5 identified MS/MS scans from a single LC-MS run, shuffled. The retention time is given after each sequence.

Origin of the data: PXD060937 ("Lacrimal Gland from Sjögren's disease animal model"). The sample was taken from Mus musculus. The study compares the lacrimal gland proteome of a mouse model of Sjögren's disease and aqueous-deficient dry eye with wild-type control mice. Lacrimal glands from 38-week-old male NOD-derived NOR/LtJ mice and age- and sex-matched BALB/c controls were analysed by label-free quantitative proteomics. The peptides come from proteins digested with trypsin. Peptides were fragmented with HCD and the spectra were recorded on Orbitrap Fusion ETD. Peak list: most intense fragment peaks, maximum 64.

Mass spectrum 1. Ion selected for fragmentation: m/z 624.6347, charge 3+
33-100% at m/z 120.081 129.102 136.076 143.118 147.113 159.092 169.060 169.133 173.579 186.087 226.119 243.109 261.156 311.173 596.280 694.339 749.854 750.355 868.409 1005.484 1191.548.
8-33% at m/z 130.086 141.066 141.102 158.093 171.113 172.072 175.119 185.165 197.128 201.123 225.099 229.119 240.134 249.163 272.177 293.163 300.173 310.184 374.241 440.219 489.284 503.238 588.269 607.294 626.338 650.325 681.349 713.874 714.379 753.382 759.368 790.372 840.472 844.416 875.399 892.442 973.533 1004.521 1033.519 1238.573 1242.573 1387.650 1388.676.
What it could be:
1) ANGIEPVWHDESYLNK (0.99)
Ions assigned: 147.113 y1+, 261.156 y2+, 374.241 y3+, 753.382 y6+, 868.409 y7+, 503.238 y8++, 1191.548 y9+, 596.280 y9++, 1387.650 y11+, 694.339 y11++, 186.087 b2+, 243.109 b3+, 681.349 b7+, 129.102 y1-H2O+, 130.086 y1-NH3+, 749.854 y12-H2O++, 750.355 y12-NH3++, 169.060 b2-NH3+, 225.099 b3-H2O+, 158.093 a2+, 143.118 internal GI-CO, 169.133 internal PV-CO, 171.113 internal GI, 172.072 internal NG, 197.128 internal PV, 136.076 imm. Y, 159.092 imm. W
Elution time: 53.5 minutes

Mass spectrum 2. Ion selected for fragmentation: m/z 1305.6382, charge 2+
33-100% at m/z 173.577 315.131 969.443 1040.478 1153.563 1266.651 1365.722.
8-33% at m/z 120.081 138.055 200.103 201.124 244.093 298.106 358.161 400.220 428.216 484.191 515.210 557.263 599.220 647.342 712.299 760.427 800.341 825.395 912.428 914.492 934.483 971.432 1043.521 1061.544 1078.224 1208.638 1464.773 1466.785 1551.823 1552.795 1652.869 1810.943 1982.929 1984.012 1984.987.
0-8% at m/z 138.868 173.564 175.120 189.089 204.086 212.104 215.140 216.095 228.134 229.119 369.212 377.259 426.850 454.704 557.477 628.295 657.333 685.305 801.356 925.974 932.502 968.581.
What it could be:
1) AQDIEAGDGTTSVVIIAGSLLDSC(mmts)TK (0.99)
Ions assigned: 484.191 y4+, 599.220 y5+, 712.299 y6+, 825.395 y7+, 912.428 y8+, 969.443 y9+, 1040.478 y10+, 1153.563 y11+, 1266.651 y12+, 1365.722 y13+, 1464.773 y14+, 1551.823 y15+, 1652.869 y16+, 1810.943 y18+, 200.103 b2+, 315.131 b3+, 428.216 b4+, 557.263 b5+, 628.295 b6+, 800.341 b8+, 298.106 b3-NH3+, 1552.795 b16-H2O+, 400.220 a4+, 189.089 internal TS, 201.124 internal SL, 229.119 internal DI, 244.093 internal QD, 358.161 internal DIE
Elution time: 104.8 minutes

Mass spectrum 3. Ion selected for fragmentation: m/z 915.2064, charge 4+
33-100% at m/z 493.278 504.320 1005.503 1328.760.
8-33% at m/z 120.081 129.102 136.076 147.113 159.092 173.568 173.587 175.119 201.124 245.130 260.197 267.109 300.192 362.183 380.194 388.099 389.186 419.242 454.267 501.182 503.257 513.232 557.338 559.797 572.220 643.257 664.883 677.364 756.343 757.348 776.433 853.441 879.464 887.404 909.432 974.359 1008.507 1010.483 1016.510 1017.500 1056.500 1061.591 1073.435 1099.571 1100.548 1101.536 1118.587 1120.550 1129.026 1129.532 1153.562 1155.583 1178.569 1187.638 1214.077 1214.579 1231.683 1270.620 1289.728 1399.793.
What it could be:
1) HELLPSVNDIIAVGPTHFYATNDHYFSDPFLK (0.99)
Ions assigned: 147.113 y1+, 260.197 y2+, 504.320 y4+, 853.441 y7+, 1016.510 y8+, 1153.562 y9+, 1129.026 y19++, 1214.077 y21++, 1270.620 y22++, 267.109 b2+, 380.194 b3+, 493.278 b4+, 677.364 b6+, 776.433 b7+, 1005.503 b9+, 503.257 b9++, 1118.587 b10+, 559.797 b10++, 129.102 y1-H2O+, 362.183 b3-H2O+, 245.130 internal PF, 513.232 internal PSVND, 120.081 imm. F, 136.076 imm. Y, 1129.532 y19++ M+1, 1214.579 y21++ M+1
Elution time: 85.6 minutes

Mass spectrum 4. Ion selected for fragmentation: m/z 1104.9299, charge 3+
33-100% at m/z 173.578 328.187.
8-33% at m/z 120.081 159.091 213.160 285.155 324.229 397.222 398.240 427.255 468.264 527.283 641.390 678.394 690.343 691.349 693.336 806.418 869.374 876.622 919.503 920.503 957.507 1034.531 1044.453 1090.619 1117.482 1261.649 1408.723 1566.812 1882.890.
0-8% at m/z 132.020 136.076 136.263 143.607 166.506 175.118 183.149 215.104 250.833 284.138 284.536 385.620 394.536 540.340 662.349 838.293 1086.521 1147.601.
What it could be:
1) DVLVLTPWLAPIIWEGTFNIDILNEQFR (0.99)
Ions assigned: 175.118 y1+, 693.336 y5+, 806.418 y6+, 919.503 y7+, 1034.531 y8+, 1147.601 y9+, 1261.649 y10+, 1408.723 y11+, 1566.812 y13+, 215.104 b2+, 328.187 b3+, 427.255 b4+, 540.340 b5+, 641.390 b6+, 1090.619 b10-H2O+, 324.229 internal PII, 397.222 internal PWL, 468.264 internal PWLA, 678.394 internal PWLAPI, 120.081 imm. F, 159.091 imm. W, 920.503 y7+ M+1
Elution time: 133.0 minutes

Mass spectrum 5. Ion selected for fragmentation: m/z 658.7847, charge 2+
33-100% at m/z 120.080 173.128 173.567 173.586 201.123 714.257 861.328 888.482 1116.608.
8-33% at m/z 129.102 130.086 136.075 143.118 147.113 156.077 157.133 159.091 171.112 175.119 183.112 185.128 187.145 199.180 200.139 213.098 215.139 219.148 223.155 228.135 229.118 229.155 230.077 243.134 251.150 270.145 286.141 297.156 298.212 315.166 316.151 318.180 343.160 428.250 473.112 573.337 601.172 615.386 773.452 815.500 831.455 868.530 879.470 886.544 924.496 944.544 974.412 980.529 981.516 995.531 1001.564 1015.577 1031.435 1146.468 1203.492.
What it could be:
1) LGDGLFLQC(mmts)C(mmts)R (0.99)
Ions assigned: 175.119 y1+, 473.112 y3+, 601.172 y4+, 714.257 y5+, 861.328 y6+, 974.412 y7+, 1031.435 y8+, 1146.468 y9+, 1203.492 y10+, 171.112 b2+, 286.141 b3+, 343.160 b4+, 143.118 a2+, 315.166 a4+, 230.077 internal GDG, 318.180 internal GLF, 120.080 imm. F
Elution time: 86.2 minutes